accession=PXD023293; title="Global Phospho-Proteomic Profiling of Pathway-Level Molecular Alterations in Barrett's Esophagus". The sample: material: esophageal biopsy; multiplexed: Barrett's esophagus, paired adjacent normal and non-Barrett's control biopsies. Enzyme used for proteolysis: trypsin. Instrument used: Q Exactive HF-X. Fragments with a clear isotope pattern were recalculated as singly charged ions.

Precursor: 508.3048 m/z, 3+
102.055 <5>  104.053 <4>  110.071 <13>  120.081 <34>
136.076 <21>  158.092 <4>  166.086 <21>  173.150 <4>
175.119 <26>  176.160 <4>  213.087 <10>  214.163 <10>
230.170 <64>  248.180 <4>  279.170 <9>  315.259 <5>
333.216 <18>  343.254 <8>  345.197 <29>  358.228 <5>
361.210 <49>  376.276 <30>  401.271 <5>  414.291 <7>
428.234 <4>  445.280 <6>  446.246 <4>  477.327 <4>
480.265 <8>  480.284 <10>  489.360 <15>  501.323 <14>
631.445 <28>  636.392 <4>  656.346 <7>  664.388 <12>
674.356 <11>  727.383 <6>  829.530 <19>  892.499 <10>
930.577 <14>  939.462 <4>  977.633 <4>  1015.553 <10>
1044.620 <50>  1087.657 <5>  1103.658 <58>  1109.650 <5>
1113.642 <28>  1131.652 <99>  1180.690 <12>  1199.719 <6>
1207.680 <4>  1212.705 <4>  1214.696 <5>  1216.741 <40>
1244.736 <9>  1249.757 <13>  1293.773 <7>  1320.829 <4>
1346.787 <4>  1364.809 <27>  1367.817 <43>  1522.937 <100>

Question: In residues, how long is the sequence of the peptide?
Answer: Length: 9 residues.

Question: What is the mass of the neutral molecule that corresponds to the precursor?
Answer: The expression (m/z − 1.00728) × 3 evaluates to 1521.893 Da.

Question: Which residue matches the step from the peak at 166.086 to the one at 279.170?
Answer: Spacing 113.084 -> leucine or isoleucine (L/I), residue mass 113.084.

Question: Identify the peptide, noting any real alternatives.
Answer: (+229.16)-QNK(+229.16)TNSILF (0.99)

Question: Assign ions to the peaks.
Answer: 120.081 [imm. F]; 166.086 [y1]; 230.170 [whole tag]; 279.170 [y2]; 358.228 [b1]; 829.530 [b3]; 930.577 [b4]; 1044.620 [b5]; 1103.658 [a6]; 1113.642 [b6-H2O]; 1131.652 [b6]; 1216.741 [a7]; 1244.736 [b7]